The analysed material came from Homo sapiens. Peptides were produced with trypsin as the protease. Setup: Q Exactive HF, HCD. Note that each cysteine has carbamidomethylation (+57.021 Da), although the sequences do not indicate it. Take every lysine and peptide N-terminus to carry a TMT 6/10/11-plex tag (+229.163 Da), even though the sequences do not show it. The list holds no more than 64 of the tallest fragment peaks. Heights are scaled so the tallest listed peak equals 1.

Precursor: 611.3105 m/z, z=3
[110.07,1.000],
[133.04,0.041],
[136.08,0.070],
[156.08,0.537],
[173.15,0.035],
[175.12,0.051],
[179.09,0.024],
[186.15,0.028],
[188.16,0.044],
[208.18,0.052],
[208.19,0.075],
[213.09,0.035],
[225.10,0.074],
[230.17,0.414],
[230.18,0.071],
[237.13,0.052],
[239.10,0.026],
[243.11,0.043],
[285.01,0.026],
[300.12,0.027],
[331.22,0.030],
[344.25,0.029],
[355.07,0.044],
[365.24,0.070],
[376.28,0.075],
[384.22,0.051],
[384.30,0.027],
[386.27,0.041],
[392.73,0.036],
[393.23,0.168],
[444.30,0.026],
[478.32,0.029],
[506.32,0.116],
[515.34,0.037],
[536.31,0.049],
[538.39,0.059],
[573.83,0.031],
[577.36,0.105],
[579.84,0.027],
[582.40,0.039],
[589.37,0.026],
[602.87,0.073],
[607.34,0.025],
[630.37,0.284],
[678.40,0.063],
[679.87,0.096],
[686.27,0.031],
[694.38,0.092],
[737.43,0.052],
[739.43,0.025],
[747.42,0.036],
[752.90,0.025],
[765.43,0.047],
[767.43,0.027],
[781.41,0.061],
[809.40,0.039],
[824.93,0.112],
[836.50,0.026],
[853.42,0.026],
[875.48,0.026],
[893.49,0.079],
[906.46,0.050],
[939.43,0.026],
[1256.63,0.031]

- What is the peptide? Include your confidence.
  YLATSQPRPDSSGSH
ID confidence: very high
Next best: none close

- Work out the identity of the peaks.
  imm(H): 110.07
imm(Y): 136.08
y1: 156.08
int. PD: 213.09
y2-H2O: 225.10
whole tag: 230.17
y2: 243.11
int. PDS: 300.12
a1: 365.24
b1: 393.23
a2: 478.32
b2: 506.32
b8(2+): 573.83
b3: 577.36
b4: 678.40
b10(2+): 679.87
y7: 686.27
b5-H2O: 747.42
b5: 765.43
b6-H2O: 875.48
b6: 893.49
y9: 939.43

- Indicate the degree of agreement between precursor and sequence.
  Calc. m/z 611.3094, error +1.8 ppm.

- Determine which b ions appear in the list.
  b1, b2, b3, b4, b5, b6, b8 and b10.

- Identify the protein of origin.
  Protein tweety homolog 3 (TTYH3, Q9C0H2), residues 509 to 523.

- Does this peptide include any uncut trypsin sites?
  Count: 0.